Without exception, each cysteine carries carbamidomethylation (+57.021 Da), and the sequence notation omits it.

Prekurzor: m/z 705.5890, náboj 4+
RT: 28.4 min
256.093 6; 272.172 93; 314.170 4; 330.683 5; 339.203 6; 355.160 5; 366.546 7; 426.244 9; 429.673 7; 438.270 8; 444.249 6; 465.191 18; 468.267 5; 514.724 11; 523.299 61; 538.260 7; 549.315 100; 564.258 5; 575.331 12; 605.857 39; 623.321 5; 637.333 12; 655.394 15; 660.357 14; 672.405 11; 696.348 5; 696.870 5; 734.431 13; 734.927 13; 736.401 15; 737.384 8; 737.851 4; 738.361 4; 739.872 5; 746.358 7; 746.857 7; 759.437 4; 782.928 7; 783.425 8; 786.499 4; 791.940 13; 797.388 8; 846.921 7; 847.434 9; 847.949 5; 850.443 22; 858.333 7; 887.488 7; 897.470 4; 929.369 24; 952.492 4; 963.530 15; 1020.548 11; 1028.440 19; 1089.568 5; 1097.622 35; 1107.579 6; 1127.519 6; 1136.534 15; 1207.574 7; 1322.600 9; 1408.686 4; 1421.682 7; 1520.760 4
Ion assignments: 272.172 y2, 314.170 VVD internal, 429.673 b8++, 465.191 b9++, 514.724 b10++, 564.258 b11++, 623.321 y5, 739.872 y13++, 797.388 y14++, 846.921 y15++, 858.333 b8, 929.369 b9, 1028.440 b10, 1127.519 b11
Sequences that fit:
* YGHDNAAEAVVVDAPLDTTWAHVDPR | 0.90
Formula: C124H183N35O41
Theoretical neutral mass: 2818.3311 Da
Precursor error: -1.5 ppm
Matched intensity: 26%
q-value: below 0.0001
Protein: Methyltransferase type 12 domain-containing protein (MXAN_4620, Q1D3I5)
Position in protein: 379-404

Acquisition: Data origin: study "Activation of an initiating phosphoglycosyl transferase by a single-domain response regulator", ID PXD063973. Sample: Myxococcus xanthus DK 1622. The protein sample was treated with trypsin for digestion. The mass spectrometer used was Orbitrap Exploris 480, with HCD as the fragmentation method.